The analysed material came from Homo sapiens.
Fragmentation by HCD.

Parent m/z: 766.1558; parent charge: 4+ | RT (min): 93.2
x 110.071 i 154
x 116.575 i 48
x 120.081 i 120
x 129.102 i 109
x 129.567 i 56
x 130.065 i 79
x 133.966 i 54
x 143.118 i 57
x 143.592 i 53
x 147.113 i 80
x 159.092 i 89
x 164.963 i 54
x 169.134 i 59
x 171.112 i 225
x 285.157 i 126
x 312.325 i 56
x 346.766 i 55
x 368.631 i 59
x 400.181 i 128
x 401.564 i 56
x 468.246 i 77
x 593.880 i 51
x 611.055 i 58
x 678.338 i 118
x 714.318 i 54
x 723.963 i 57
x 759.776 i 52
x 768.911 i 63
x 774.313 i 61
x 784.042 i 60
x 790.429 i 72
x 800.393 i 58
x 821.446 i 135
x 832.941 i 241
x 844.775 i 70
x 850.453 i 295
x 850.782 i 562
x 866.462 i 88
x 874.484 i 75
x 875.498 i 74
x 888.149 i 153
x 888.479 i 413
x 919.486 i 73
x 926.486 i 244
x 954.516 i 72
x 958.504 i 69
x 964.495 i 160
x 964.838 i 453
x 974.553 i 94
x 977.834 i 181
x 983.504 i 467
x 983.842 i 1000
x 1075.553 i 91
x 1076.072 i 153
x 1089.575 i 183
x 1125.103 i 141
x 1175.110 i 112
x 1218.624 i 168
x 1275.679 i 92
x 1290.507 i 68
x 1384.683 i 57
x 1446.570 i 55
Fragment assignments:
110.071 → imm. H
129.102 → y1-H2O
143.118 → a2
147.113 → y1
171.112 → b2
285.157 → b3
400.181 → b4
678.338 → y12++
790.429 → y7
821.446 → y22+++
832.941 → y15++
850.453 → y23+++
850.782 → y23+++ iso1
888.149 → y24+++
888.479 → y16-H2O++
919.486 → y8
926.486 → y25+++
964.495 → y26+++
964.838 → y26+++ iso1
983.504 → y27+++
983.842 → y27+++ iso1
1075.553 → y19++
1089.575 → y10
1125.103 → y20++
1218.624 → y11
Assignment: LGNDLSNVVDKLEPVLHEGLETVDNTLK, 0.99
Modifications: none
Calculated monoisotopic mass: 3060.5979 Da
Precursor mass error: -1.2 ppm
Matched intensity: 69%
Bond coverage: 15 of 27
Source protein: BPI fold-containing family A member 2 (BPIFA2, Q96DR5)
Location: 25-52
Organism: Homo sapiens
Measured neutral mass: 3060.594 Da
Residues the ladder does not order: N7-V8, D10-E13, P14-L16, G19-L20, T22-L27